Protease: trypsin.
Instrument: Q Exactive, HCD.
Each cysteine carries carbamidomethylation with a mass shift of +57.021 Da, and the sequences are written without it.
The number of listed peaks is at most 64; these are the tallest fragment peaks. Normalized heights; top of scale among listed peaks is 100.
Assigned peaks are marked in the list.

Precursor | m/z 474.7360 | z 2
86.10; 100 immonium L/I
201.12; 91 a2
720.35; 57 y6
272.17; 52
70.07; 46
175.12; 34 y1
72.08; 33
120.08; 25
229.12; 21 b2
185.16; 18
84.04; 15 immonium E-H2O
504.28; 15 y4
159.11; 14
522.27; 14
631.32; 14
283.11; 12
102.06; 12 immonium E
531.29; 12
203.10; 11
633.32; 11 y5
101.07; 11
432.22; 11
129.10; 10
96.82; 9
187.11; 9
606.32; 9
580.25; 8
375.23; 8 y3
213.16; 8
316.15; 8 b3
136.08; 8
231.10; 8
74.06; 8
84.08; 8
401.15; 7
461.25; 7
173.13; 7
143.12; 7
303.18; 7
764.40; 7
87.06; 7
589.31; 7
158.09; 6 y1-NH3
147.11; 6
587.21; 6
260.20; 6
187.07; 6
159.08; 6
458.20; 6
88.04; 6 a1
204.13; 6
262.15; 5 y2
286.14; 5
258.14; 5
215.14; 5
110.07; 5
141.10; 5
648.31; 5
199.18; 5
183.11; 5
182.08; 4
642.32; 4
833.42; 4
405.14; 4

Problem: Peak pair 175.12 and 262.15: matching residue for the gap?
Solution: The distance between the peaks is 87.03, which fits the residue mass of serine (S), 87.03.

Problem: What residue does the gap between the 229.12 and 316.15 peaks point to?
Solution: They sit 87.03 apart, and that matches serine (S) (residue mass 87.03).

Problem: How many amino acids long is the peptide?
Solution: 8 amino acid residues.

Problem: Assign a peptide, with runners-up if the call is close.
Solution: DLSEELSR
How sure: 95%

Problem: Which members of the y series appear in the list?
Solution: y1, y2, y3, y4, y5 and y6.

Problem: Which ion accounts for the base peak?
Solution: m/z 86.10 is assigned as immonium L/I, that is, the immonium ion of leucine or isoleucine.

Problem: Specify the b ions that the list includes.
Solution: b2 and b3.